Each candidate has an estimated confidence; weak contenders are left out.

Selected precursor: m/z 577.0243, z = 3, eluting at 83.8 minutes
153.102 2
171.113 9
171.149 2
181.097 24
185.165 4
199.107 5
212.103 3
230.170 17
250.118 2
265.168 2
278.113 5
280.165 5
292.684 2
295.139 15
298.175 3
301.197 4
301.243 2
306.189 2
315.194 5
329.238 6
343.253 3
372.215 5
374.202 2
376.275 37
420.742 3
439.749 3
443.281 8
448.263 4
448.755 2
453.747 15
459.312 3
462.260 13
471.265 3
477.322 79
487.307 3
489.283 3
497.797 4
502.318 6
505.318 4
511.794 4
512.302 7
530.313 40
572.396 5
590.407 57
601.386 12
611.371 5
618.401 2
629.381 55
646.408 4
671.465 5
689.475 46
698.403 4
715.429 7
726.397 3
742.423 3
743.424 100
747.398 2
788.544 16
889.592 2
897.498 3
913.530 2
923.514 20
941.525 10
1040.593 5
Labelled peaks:
ion	m/z
PT-CO internal	171.113
PT-H2O internal	181.097
PT internal	199.107
NP internal	212.103
whole tag	230.170
PTV-H2O internal	280.165
PTV internal	298.175
a1	301.243
b1	329.238
y1	376.275
b2	443.281
y2-H2O	459.312
y2	477.322
a3	502.318
b3-H2O	512.302
b3	530.313
y3-H2O	572.396
y3	590.407
a4	601.386
b4-H2O	611.371
b4	629.381
y4-H2O	671.465
y4	689.475
a5	715.429
b5-NH3	726.397
b5	743.424
y5	788.544
y6	889.592
a7	913.530
b7-H2O	923.514
b7	941.525
b8	1040.593
What it could be:
1. [+229.1629]-VNSVNPTVVLTK[+229.1629] (prob. 99%)
Formula: C72[13C]8H139N17[15N]2O22
Calculated monoisotopic mass: 1728.0551 Da
Mass error: -2.3 ppm
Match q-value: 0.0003
Measured neutral mass: 1728.051 Da

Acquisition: Species: Drosophila melanogaster. Recorded for this sample: run type: fraction series; strain: w1118; material: thorax (skeletal muscle), male; mixed conditions: age 1 week and 8 weeks; fraction: 4. Protease: trypsin. Spectra were acquired by HCD fragmentation; the instrument was Orbitrap Fusion.